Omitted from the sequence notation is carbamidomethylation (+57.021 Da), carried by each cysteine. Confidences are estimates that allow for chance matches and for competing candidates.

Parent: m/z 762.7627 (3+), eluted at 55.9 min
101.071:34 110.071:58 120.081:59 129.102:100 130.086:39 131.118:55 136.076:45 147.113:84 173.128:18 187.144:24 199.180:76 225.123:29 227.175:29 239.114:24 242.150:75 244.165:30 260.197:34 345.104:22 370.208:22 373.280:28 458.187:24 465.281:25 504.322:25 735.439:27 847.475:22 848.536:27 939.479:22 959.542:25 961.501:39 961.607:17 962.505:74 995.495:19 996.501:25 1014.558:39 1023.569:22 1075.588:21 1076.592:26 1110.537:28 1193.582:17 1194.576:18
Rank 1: LQQLEDKLNNELLAKFLEK - 90%
Modifications: none
Calculated mass: 2285.2631 Da
Mass error: +1.4 ppm
Intensity explained: 39%
Cleavages seen: 5 of 18
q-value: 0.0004
Organism: Bos taurus
Measured neutral mass: 2285.266 Da
Assigned peaks:
- 101.071: imm Q
- 120.081: imm F
- 129.102: y1-H2O
- 130.086: y1-NH3
- 147.113: y1
- 225.123: b2-NH3
- 242.150: b2
- 370.208: b3
- 465.281: b4-H2O
- 735.439: y6
- 961.607: y8
- 1014.558: y17-NH3^2

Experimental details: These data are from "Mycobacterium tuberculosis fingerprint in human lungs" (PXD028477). Organisms in this study: Homo sapiens and Mycobacterium tuberculosis H37Rv. Recorded for this sample: material: exhaled breath condensate; extract: total protein, trypsin digest. The protease here was trypsin. MS/MS acquired on Q Exactive HF-X.